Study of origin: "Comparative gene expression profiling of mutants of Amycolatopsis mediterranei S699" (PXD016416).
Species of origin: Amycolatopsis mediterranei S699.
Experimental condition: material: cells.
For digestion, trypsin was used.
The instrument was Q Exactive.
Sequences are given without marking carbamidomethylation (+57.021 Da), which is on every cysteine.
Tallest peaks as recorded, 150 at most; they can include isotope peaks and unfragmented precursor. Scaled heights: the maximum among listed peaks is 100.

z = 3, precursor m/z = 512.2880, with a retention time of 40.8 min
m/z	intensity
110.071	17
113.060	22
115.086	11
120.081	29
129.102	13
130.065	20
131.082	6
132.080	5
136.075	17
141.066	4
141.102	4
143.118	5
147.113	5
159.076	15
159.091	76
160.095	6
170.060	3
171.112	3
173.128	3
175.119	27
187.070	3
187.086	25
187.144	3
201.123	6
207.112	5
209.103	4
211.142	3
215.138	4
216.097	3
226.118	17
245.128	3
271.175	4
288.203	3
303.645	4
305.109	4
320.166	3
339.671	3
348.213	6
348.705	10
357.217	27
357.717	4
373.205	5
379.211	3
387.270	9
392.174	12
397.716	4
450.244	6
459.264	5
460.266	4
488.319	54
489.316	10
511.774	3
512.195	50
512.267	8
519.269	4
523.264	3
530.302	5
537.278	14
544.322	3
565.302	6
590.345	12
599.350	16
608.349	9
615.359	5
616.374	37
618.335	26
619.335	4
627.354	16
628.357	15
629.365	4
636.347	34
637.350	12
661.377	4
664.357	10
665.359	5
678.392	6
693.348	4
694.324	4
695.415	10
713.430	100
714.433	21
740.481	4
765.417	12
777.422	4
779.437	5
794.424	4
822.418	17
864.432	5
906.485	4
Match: IGAHASVWPQTVLR (prob. 0.99)
Mods: none | Elemental formula: C70H111N21O18 | Monoisotopic mass: 1533.8416 Da | Error: +0.4 ppm | Bonds covered: 11 of 13 | Protein: Carbonic anhydrase/acetyltransferase (RAM_08875, A0A9R0NTC4) | Neutral mass: 1533.842 Da | Stretches of unproven order: I1-G2, A3-H4
Fragment assignments: imm. H = 110.071 | int AS-CO = 131.082 | int AS-H2O = 141.066 | a(2) = 143.118 | int AS = 159.076 | imm. W = 159.091 | imm. W isotope = 160.095 | b(2) = 171.112 | int TV-CO = 173.128 | y(1) = 175.119 | int TV = 201.123 | int AH = 209.103 | int PQ = 226.118 | y(2)-NH3 = 271.175 | y(2) = 288.203 | y(6)-H2O(2+) = 348.213 | y(6)-NH3(2+) = 348.705 | y(6)(2+) = 357.217 | y(6)(2+) isotope = 357.717 | b(4) = 379.211 | y(3) = 387.270 | b(5) = 450.244 | y(4) = 488.319 | b(6)-H2O = 519.269 | b(6) = 537.278 | y(5)-NH3 = 599.350 | a(7) = 608.349 | y(5) = 616.374 | b(7)-H2O = 618.335 | b(7)-H2O isotope = 619.335 | b(7) = 636.347 | b(7) isotope = 637.350 | y(6)-H2O = 695.415 | y(6) = 713.430 | y(6) isotope = 714.433 | b(8) = 822.418